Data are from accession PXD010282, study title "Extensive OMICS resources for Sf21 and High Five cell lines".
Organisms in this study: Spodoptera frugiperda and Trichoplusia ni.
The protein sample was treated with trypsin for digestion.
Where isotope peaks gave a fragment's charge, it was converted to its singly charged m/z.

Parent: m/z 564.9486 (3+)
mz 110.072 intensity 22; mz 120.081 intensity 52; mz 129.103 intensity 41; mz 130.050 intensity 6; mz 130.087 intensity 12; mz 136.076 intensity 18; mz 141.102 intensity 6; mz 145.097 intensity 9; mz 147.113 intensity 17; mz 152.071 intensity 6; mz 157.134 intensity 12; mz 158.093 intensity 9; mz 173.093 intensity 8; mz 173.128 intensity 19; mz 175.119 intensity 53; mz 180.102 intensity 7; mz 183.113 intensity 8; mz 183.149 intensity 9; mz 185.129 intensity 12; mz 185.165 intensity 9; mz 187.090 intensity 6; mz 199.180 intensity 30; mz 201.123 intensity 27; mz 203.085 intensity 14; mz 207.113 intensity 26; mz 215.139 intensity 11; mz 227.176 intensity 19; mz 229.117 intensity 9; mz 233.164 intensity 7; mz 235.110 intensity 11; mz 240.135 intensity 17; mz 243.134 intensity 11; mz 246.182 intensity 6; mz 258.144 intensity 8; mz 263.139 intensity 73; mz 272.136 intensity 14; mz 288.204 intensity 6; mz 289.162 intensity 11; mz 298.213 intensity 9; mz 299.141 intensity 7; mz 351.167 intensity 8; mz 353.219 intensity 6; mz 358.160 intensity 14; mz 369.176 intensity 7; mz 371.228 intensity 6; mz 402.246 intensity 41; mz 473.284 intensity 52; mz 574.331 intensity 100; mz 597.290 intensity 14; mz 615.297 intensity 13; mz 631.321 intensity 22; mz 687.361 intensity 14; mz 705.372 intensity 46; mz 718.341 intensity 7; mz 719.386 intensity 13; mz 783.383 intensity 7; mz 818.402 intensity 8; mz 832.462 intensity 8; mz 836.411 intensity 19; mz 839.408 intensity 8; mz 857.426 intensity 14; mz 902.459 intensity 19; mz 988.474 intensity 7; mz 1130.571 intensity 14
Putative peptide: EKLEDLEMMTALNR [very strong]
Formula: C70H121N19O25S2 | Monoisotopic mass: 1691.8222 Da | Bond coverage: 11 of 13 | Measured neutral mass: 1691.824 Da
Annotated peaks:
574.331: y5
175.119: y1
473.284: y4
705.372: y6
402.246: y3
201.123: int(DL-CO)
836.411: y7
240.135: b2-H2O
358.160: int(LED)
857.426: b7
272.136: y2-NH3
597.290: y10++
687.361: y6-H2O
615.297: b5
185.129: int(AL)
157.134: int(AL-CO)
243.134: int(LE)
289.162: y2
215.139: int(LE-CO)
158.093: y1-NH3
229.117: int(DL)
145.097: int(TA-CO)
258.144: b2
173.093: int(TA)
818.402: y7-H2O
839.408: b7-H2O
988.474: b8
371.228: b3
353.219: b3-H2O